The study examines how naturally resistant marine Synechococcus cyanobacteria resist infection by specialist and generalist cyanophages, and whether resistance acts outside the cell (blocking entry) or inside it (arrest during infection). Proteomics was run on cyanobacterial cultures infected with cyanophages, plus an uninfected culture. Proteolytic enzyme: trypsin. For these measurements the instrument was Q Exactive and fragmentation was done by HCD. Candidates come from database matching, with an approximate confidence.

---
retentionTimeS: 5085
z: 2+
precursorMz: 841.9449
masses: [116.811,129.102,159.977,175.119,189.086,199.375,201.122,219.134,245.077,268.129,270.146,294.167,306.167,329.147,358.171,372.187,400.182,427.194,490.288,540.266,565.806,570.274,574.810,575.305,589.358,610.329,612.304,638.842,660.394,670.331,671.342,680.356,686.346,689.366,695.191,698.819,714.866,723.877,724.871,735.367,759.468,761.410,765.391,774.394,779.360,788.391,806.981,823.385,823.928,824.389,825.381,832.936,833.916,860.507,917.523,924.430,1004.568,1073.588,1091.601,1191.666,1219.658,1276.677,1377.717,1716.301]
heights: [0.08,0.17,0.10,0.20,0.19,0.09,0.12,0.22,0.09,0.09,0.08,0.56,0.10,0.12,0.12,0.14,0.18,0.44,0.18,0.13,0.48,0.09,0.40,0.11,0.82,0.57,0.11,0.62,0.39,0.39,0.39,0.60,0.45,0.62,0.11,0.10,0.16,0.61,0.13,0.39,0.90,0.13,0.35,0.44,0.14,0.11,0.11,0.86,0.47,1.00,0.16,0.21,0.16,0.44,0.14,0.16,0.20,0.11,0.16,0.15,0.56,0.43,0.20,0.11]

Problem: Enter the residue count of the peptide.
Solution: 18 amino acid residues.

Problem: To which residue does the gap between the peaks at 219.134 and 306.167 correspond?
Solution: The gap equals 87.033 and corresponds to serine (S), which has a residue mass of 87.032.

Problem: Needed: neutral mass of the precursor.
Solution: The expression (m/z − 1.00728) × 2 evaluates to 1681.875 Da.

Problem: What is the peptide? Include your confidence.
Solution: RHPVVAVTGSSGAGTSTV
Probability correct: 0.99
Other possibilities: none found

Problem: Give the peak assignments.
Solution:
TS internal 189.086
y2-H2O 201.122
y2 219.134
b2 294.167
y3 306.167
b4 490.288
b12-H2O++ 565.806
b12++ 574.810
b5 589.358
b13++ 610.329
b14++ 638.842
b6 660.394
b15-H2O++ 680.356
b15++ 689.366
b16-H2O++ 723.877
b7 759.468
b17-H2O++ 774.394
y10 823.385
parent-H2O++ 832.936
b8 860.507
b9 917.523
y11 924.430
b10 1004.568
b11-H2O 1073.588
b11 1091.601
a13 1191.666
b13 1219.658
b14 1276.677
b15 1377.717

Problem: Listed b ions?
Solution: b2, b4, b5, b6, b7, b8, b9, b10, b11, b12, b13, b14 and b15.